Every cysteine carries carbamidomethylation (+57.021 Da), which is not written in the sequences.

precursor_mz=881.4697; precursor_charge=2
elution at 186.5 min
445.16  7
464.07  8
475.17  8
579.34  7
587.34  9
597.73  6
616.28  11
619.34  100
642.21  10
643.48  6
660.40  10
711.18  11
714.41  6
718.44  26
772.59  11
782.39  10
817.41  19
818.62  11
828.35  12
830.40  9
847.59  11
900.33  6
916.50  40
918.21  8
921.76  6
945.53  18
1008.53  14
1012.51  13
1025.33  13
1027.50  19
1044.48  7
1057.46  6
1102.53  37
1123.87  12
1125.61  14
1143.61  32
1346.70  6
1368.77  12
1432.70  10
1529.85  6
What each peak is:
ion	m/z
y5	619.34
y8	916.50
y9	1102.53
b10	1143.61
y6	718.44
y7	817.41
b8	945.53
b10-H2O	1125.61
b7-H2O	828.35
y12	1432.70
b6	660.40
b6-H2O	642.21
b9	1044.48
y13-H2O	1529.85
Possible peptides:
  TLDSGWWVVVPFIDK (90%)
Matched intensity: 58%
Observed mass: 1760.925 Da
Order not shown by the fragments: T1-D3, S4-W6, P11-K15

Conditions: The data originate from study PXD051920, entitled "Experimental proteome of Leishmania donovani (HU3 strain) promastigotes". Sample: Leishmania donovani. The digest was prepared with trypsin. Instrument: LTQ Orbitrap Velos. Expect fragment mass errors of up to 0.5 m/z.